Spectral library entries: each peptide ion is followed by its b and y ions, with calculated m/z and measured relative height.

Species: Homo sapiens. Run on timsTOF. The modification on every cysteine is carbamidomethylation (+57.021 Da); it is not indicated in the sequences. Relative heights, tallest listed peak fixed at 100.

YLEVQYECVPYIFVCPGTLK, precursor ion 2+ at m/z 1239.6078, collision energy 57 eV
406.197; 62 (b_3)
515.319; 35 (y_5)
921.486; 35 (y_8)
1184.529; 100 (b_9)
1553.786; 8 (y_13)

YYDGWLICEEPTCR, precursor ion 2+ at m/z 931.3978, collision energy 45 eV
327.134; 72 (b_2)
442.161; 61 (b_3)
499.182; 56 (b_4)
533.250; 100 (y_4)
662.293; 62 (y_5)
685.262; 55 (b_5)
791.335; 43 (y_6)
798.346; 36 (b_6)
911.430; 32 (b_7)
951.366; 47 (y_7)
1064.450; 39 (y_8)
1177.534; 41 (y_9)

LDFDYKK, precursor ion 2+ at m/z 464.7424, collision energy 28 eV
275.208; 100 (y_2)
438.271; 76 (y_3)
491.214; 43 (b_4)
553.298; 25 (y_4)
654.277; 32 (b_5)
700.366; 63 (y_5)
815.393; 27 (y_6)

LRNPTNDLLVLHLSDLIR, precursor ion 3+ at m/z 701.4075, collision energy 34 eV
462.749; 53 (b_8 2+)
483.790; 100 (y_8 2+)
533.324; 74 (y_9 2+)
568.825; 65 (b_10 2+)
603.346; 23 (y_5)
716.430; 41 (y_6)
811.406; 27 (b_7)
851.468; 63 (b_15 2+)
853.489; 42 (y_7)
924.490; 77 (b_8)
966.573; 7 (y_8)
1037.574; 34 (b_9)

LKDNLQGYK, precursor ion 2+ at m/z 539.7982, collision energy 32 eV
310.176; 43 (y_2)
357.213; 65 (b_3)
367.198; 100 (y_3)
471.256; 47 (b_4)
495.256; 68 (y_4)
608.340; 94 (y_5)
722.383; 54 (y_6)
837.410; 79 (y_7)
965.505; 88 (y_8)

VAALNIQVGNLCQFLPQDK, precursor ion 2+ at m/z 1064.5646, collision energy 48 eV
355.234; 49 (b_4)
469.277; 27 (b_5)
487.251; 100 (y_4)
582.361; 28 (b_6)
600.335; 12 (y_5)
710.420; 13 (b_7)
747.404; 23 (y_6)
809.488; 29 (b_8)
875.462; 27 (y_7)
1035.493; 27 (y_8)
1093.636; 5 (b_11)
1148.577; 17 (y_9)
1319.641; 5 (y_11)
1418.710; 30 (y_12)
1546.768; 21 (y_13)
1659.852; 12 (y_14)

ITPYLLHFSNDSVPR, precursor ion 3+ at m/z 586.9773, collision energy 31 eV
458.272; 31 (y_4)
529.754; 32 (y_9 2+)
586.296; 42 (y_10 2+)
694.846; 5 (b_12 2+)
724.370; 45 (y_12 2+)
772.896; 70 (y_13 2+)
774.374; 100 (y_7)
823.420; 38 (y_14 2+)
921.442; 53 (y_8)
1058.501; 30 (y_9)
1284.670; 4 (y_11)

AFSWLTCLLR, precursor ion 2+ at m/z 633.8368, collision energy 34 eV
306.145; 100 (b_3)
561.318; 69 (y_4)
662.365; 53 (y_5)
775.449; 61 (y_6)
961.529; 47 (y_7)
1048.561; 25 (y_8)

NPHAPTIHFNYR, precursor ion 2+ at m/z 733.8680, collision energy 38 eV
349.162; 87 (b_3)
420.199; 88 (b_4)
452.225; 68 (y_3)
599.294; 100 (y_4)
849.437; 46 (y_6)
950.484; 45 (y_7)
1015.511; 48 (b_9)
1047.537; 10 (y_8)
1118.574; 12 (y_9)
1255.633; 58 (y_10)

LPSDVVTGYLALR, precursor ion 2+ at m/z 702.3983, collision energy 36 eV
288.203; 50 (y_2)
359.240; 100 (y_3)
413.203; 55 (b_4)
512.271; 51 (b_5)
611.340; 35 (b_6)
692.409; 56 (y_6)
793.457; 66 (y_7)
892.525; 38 (y_8)
1193.652; 44 (y_11)

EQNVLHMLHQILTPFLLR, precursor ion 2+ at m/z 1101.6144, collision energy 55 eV
471.220; 100 (b_4)
645.408; 82 (y_5)
721.363; 64 (b_6)
746.456; 45 (y_6)
965.487; 81 (b_8)
972.624; 10 (y_8)
1102.546; 43 (b_9)

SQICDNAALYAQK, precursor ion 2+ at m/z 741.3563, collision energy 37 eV
216.098; 27 (b_2)
329.182; 22 (b_3)
346.208; 45 (y_3)
509.272; 100 (y_4)
622.356; 65 (y_5)
693.393; 28 (y_6)
764.430; 28 (y_7)
878.473; 53 (y_8)
993.500; 35 (y_9)
1136.504; 28 (b_10)
1153.531; 25 (y_10)
1266.615; 41 (y_11)
1335.600; 15 (b_12)

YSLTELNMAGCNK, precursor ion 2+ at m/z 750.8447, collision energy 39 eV
478.208; 81 (y_4)
549.245; 100 (y_5)
680.285; 52 (y_6)
794.328; 52 (y_7)
821.404; 45 (b_7)
907.412; 31 (y_8)
952.444; 55 (b_8)
1036.455; 45 (y_9)
1080.503; 17 (b_10)
1137.503; 37 (y_10)
1337.619; 27 (y_12)